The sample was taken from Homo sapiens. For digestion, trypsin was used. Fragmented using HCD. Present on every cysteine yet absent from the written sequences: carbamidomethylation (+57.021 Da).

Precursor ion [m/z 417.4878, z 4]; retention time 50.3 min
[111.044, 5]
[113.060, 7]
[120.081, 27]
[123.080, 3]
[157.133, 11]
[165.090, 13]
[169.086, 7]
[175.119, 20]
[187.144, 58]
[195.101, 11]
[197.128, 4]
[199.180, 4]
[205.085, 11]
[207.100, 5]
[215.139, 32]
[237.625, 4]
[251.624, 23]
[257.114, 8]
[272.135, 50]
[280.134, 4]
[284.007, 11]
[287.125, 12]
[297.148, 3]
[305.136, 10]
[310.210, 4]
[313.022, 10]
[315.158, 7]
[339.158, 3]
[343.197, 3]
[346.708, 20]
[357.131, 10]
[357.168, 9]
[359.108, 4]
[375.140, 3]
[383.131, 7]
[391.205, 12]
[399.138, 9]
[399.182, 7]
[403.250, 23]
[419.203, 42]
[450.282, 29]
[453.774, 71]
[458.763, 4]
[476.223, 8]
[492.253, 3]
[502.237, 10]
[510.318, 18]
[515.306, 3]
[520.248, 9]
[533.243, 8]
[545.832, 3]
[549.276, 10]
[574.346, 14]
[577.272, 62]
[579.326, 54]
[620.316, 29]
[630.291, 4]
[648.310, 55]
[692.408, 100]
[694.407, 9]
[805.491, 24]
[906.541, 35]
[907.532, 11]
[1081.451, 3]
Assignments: 175.119 y1, 450.282 y3, 579.326 y4, 692.408 y5, 346.708 y5 2+, 805.491 y6, 403.250 y6 2+, 906.541 y7, 453.774 y7 2+, 510.318 y8 2+, 545.832 y9 2+, 574.346 y10 2+, 272.135 b2, 419.203 b3, 520.248 b4, 577.272 b5, 648.310 b6, 502.237 b4-H2O, 251.624 b4-H2O 2+, 280.134 b5-H2O 2+, 391.205 a3, 492.253 a4, 549.276 a5, 620.316 a6, 187.144 int IT-CO, 197.128 int IT-H2O, 215.139 int IT, 343.197 int TGAI, 120.081 immonium F
Match: RDFTGAITLLEFKR (confidence 0.99)
PTMs: none; Monoisotopic mass: 1665.9202 Da; Precursor mass error: +1.1 ppm; Explained intensity: 77%; Backbone bonds with an ion: 11 of 13; Protein: Intraflagellar transport protein 56 (IFT56, A0AVF1); Position in protein: 37-50; Measured neutral mass: 1665.922 Da